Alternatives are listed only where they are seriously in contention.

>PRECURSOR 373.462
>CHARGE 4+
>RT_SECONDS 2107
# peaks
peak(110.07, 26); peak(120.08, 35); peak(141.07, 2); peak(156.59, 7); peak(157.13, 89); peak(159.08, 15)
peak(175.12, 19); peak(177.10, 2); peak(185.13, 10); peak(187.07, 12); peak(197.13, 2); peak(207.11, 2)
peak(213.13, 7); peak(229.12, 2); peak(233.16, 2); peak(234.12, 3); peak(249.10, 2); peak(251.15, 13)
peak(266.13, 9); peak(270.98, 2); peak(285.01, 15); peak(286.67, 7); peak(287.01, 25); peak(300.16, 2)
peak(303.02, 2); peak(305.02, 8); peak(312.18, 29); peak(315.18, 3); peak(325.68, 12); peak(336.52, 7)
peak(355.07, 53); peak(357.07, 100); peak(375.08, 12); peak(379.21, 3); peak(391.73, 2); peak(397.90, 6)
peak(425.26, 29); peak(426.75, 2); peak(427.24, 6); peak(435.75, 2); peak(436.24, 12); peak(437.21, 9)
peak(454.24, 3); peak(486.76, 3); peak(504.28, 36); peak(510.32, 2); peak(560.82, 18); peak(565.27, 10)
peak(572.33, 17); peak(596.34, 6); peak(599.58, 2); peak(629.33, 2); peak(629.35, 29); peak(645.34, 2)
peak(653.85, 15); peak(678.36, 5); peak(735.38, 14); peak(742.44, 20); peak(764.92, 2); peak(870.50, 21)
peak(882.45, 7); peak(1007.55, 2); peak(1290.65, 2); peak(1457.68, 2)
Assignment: AIDAIHQLGFIHR, probability 99%
Formula: C68H107N21O17; Share of listed intensity explained: 64%; Protein: Serine/threonine-protein kinase 38-like (STK38L, Q9Y2H1); Observed mass: 1489.819 Da; Residues whose order the peaks leave open: A1-I2
Marked peaks:
110.07: imm H
120.08: imm F
156.59: y2++
157.13: a2+
159.08: internal DA-CO
175.12: y1+
185.13: b2+
187.07: internal DA
213.13: y3++
229.12: internal ID
251.15: internal IH
266.13: internal HQ
286.67: y4++
300.16: b3+
312.18: y2+
315.18: y5++
336.52: y8+++
379.21: internal IHQ
397.90: y10+++
425.26: y3+
427.24: y7-NH3++
435.75: y7++
436.24: y11+++
437.21: internal DAIH
504.28: y8++
560.82: y9++
572.33: y4+
596.34: y10++
629.35: y5+
645.34: y11-NH3++
653.85: y11++
742.44: y6+
870.50: y7+
1007.55: y8+

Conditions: This sample is of Homo sapiens origin. The sample: strain: U2OS; material: cells; method: Q Exactive HF; fraction: F6. The fragments were produced by HCD.